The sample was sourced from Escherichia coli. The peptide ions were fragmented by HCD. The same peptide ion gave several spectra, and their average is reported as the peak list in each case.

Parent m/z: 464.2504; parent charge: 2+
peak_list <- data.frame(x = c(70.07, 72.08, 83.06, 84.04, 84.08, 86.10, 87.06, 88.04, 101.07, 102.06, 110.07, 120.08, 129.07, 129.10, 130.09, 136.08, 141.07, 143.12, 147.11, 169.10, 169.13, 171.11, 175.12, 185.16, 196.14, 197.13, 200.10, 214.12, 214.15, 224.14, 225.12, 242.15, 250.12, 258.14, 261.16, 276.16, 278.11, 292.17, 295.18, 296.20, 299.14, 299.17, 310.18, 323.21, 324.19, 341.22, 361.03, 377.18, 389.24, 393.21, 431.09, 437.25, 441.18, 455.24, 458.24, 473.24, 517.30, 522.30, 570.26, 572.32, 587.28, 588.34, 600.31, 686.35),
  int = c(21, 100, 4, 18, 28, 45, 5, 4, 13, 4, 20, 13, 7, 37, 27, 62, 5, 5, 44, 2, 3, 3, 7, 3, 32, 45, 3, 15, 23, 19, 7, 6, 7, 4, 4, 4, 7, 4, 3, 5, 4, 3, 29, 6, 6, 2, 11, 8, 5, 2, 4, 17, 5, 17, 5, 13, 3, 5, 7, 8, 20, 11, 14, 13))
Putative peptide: QLVNYYK
How sure: 99%
Mods: none
Protein: Adenylosuccinate synthetase (purA, P0A7D4)
Taxon: Escherichia coli
Stretches of unproven order: Q1-L2
Ions assigned:
72.08 → imm V
84.04 → imm Q-17
84.08 → imm K-17
86.10 → imm L/I
87.06 → imm N
101.07 → a1
129.10 → y1-18
130.09 → y1-17
136.08 → imm Y
147.11 → y1
214.12 → internal VN
214.15 → a2
224.14 → b2-18
225.12 → b2-17
242.15 → b2
250.12 → internal NY-28
278.11 → internal NY
292.17 → y2-18
310.18 → y2
323.21 → b3-18
324.19 → b3-17
341.22 → b3
377.18 → internal VNY
437.25 → b4-18
441.18 → internal NYY
473.24 → y3
570.26 → y4-17
587.28 → y4
600.31 → b5-18
686.35 → y5